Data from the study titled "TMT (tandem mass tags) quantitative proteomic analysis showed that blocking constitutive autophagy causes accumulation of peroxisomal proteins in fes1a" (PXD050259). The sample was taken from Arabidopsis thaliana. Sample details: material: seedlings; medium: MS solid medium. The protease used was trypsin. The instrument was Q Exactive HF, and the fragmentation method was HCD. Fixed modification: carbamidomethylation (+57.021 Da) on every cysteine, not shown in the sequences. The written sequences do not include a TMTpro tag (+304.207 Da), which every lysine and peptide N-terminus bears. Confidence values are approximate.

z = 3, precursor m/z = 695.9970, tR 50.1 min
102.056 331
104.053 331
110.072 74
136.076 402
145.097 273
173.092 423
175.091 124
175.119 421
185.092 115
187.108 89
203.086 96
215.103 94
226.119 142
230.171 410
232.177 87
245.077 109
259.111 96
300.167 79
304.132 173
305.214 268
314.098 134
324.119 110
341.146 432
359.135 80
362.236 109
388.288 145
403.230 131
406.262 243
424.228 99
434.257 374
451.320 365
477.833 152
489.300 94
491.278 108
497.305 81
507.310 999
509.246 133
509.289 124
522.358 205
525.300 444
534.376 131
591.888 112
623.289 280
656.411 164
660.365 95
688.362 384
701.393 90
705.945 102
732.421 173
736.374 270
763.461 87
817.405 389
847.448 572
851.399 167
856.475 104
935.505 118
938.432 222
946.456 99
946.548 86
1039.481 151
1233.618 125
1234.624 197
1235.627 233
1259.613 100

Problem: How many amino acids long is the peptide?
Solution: 15 residues in total.

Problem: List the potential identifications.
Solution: GYYEETTSDINGNYR 99%

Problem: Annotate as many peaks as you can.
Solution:
m/z 175.119: y1 +R
m/z 509.246: y4 +GNY
m/z 623.289: y5 +N
m/z 736.374: y6 +I
m/z 851.399: y7 +D
m/z 938.432: y8 +S
m/z 1039.481: y9 +T
m/z 362.236: b1 +G
m/z 525.300: b2 +Y
m/z 688.362: b3 +Y
m/z 817.405: b4 +E
m/z 946.456: b5 +E
m/z 497.305: a2
m/z 660.365: a3
m/z 102.056: imm(E)
m/z 136.076: imm(Y)
m/z 305.214: cleaved tag